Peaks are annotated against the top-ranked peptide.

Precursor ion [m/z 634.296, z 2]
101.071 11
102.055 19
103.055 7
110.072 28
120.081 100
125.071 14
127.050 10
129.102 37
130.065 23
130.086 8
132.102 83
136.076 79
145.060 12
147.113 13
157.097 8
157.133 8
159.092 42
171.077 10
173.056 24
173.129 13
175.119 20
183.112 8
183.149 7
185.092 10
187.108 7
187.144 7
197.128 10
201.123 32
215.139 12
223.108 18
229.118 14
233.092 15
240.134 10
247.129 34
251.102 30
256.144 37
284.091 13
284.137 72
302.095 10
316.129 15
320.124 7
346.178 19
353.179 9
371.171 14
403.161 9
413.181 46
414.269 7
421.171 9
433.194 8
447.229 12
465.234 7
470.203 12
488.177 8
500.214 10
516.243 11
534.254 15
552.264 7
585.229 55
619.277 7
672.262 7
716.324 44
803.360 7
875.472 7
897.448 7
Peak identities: 102.055 -> imm(E); 132.102 -> y1; 136.076 -> imm(Y); 159.092 -> imm(W); 223.108 -> a2; 229.118 -> y2-H2O; 233.092 -> b2-H2O; 247.129 -> y2; 251.102 -> b2; 346.178 -> b3-H2O; 371.171 -> SPW internal; 413.181 -> PWE internal; 433.194 -> y4; 447.229 -> b4-H2O; 465.234 -> b4; 470.203 -> PWEG internal; 488.177 -> WEGD internal; 500.214 -> SPWE internal; 534.254 -> b5-H2O; 552.264 -> b5; 585.229 -> PWEGD internal; 619.277 -> y5; 716.324 -> y6; 803.360 -> y7
Candidates, best first: {"YSLTSPWEGDL": "99%"}
Calculated mass: 1266.5768 Da; Explained intensity: 47%; Precursor neutral mass: 1266.577 Da

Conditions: organism=Mus musculus. Recorded for this sample: genotype: wild type; material: kidney; extract: integral membrane fraction (carbonate-extracted); time: adult. Digestion: trypsin.